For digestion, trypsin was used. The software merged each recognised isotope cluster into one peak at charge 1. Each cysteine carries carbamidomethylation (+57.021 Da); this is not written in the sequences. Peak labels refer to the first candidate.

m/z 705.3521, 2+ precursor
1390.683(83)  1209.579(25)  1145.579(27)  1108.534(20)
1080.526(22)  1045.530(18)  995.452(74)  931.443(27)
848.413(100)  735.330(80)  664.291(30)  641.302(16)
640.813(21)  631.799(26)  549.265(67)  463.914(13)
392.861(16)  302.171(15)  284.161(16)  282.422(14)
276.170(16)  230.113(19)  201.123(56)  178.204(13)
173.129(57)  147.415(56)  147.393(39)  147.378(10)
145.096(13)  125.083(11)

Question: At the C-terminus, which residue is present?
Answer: Arginine [R].

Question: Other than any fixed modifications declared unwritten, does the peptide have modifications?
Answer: Yes, it is modified: oxidation on M5.

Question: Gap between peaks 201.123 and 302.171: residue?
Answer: The observed gap, 101.048, agrees with the residue mass of threonine (T), 101.048.

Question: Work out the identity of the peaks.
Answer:
276.170,y2 +TR
549.265,y5 +GSE
664.291,y6 +D
735.330,y7 +A
848.413,y8 +L
995.452,y9 +M(ox)
1108.534,y10 +L
1209.579,y11 +T
201.123,b2 +TV
302.171,b3 +T
1145.579,y11-CH4SO
284.161,b3-H2O
173.129,a2

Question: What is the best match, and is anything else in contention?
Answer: TVTLM(ox)LADGSETR
Confidence: 0.99
Competing matches: -

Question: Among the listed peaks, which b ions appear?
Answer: b2 and b3.

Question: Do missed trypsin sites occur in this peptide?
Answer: Missed sites: 0.

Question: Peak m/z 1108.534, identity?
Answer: At m/z 1108.534: y10, corresponding to the last 10 residues (LMLADGSETR), charge 1+.

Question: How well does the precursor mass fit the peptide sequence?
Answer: That is an error of +2.0 ppm, since the calculated m/z is 705.3507.